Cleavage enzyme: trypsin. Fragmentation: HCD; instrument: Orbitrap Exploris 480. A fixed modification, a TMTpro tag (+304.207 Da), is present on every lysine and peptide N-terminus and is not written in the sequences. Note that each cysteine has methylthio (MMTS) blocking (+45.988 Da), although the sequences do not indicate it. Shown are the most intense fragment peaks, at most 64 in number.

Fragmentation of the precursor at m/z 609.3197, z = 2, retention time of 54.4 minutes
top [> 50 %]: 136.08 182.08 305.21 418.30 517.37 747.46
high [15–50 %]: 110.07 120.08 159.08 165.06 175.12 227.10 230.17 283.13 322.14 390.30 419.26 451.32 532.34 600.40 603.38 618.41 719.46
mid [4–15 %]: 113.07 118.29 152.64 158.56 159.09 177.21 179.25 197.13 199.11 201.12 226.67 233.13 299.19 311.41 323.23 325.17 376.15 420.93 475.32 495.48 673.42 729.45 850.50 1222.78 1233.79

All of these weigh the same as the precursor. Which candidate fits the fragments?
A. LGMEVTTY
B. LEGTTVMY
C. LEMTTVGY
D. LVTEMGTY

LVTEMGTY, candidate D.

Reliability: near certain, 99%
Peak annotations:
136.08 → Y immonium
159.08 → int. GT
182.08 → y1
201.12 → int. VT
283.13 → y2
305.21 → tag ion
322.14 → y3-H2O
390.30 → a1
418.30 → b1
517.37 → b2
600.40 → b3-H2O
618.41 → b3
719.46 → a4
729.45 → b4-H2O
747.46 → b4